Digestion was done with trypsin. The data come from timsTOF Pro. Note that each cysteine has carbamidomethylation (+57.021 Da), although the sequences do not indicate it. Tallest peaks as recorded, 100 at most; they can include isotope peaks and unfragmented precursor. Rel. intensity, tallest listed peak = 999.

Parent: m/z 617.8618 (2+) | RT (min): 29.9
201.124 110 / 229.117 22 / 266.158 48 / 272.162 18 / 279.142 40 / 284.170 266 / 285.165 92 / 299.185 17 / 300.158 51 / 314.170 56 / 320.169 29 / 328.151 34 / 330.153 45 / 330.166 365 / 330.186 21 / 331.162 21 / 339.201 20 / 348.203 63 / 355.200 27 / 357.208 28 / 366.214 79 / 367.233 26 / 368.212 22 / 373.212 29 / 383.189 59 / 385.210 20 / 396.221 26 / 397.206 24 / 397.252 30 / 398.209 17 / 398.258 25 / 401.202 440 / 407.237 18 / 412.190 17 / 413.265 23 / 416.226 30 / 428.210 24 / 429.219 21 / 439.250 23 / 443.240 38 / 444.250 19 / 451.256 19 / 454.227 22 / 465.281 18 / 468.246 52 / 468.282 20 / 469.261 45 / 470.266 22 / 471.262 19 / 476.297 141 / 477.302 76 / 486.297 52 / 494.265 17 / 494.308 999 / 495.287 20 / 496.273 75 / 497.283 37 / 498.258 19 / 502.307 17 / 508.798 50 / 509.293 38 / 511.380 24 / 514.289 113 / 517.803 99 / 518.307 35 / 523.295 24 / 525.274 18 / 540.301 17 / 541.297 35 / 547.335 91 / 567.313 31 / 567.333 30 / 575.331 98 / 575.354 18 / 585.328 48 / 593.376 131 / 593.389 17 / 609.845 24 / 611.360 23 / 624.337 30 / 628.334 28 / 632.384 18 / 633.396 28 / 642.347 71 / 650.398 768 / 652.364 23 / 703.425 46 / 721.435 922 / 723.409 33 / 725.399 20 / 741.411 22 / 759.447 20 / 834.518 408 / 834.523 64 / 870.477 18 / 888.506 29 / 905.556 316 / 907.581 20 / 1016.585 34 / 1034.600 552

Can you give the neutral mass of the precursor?
The calculation (m/z − 1.00728) × 2 returns 1233.709 Da.

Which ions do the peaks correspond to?
y_4 = 494.308, y_7 = 721.435, y_6 = 650.398, y_10 = 1034.600, b_4 = 401.202, y_8 = 834.518, b_3 = 330.166, y_9 = 905.556, y_2 = 284.170, y_4-H2O = 476.297, y_5 = 593.376, b_5 = 514.289, b_2 = 201.124, y_10²⁺ = 517.803, y_4-H2O 13C = 477.302, b_5-H2O = 496.273, b_7 = 642.347, internal PLH = 348.203, b_4-H2O = 383.189, internal EAI = 314.170, y_10-H2O²⁺ = 508.798, y_2-H2O = 266.158, b_6 = 585.328, y_10-NH3²⁺ = 509.293, y_10²⁺ 13C = 518.307, y_10-H2O = 1016.585, b_8-H2O = 723.409, b_6-H2O = 567.313, y_3 = 397.252, b_7-H2O = 624.337, y_11²⁺ = 567.333, internal GVPL = 367.233, b_8 = 741.411, internal VE = 229.117, internal EAIA = 385.210

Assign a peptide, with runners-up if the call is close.
TVEAIAGVPLHK
ID confidence: 99%